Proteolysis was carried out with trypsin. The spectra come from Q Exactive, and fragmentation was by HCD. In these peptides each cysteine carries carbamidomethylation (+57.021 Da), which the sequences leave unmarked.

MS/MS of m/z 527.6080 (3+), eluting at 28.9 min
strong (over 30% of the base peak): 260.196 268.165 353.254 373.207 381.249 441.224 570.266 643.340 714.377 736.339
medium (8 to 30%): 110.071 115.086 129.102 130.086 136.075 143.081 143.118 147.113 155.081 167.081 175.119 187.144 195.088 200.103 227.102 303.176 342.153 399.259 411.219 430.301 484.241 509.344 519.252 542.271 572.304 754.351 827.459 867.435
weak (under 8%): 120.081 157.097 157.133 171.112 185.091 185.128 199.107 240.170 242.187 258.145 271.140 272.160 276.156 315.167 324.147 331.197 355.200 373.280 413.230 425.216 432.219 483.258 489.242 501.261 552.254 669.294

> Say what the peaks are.
- imm(H), 110.07
- internal AA-CO, 115.09
- imm(F), 120.08
- y1-H2O, 129.10
- y1-NH3, 130.09
- internal AA, 143.08
- y1, 147.11
- internal PS-CO, 157.10
- internal LA-CO, 157.13
- internal PS-H2O, 167.08
- internal PS, 185.09
- internal LA, 185.13
- b2, 195.09
- internal EP-CO, 199.11
- internal AQ, 200.10
- internal EP, 227.10
- y2-H2O, 258.15
- internal AAQ, 271.14
- internal SLA, 272.16
- y2, 276.16
- b3-H2O, 324.15
- b3, 342.15
- y3-H2O, 355.20
- y3, 373.21
- a4, 413.23
- b8-H2O^2, 425.22
- b4, 441.22
- y4-H2O, 483.26
- y4-NH3, 484.24
- y4, 501.26
- a5, 542.27
- b5-H2O, 552.25
- b5, 570.27
- y5, 572.30
- y6, 643.34
- y7, 714.38
- b7-H2O, 736.34
- b7, 754.35
- y8, 827.46
- b8, 867.44

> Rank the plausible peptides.
1) HGFVEPSLAAAQPEK: 0.99

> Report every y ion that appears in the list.
y1, y2, y3, y4, y5, y6, y7 and y8.

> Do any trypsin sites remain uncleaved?
No missed sites.

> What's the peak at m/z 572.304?
m/z 572.304 is y5: the last 5 residues (AQPEK), charge 1+.

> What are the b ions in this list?
b2, b3, b4, b5, b7 and b8.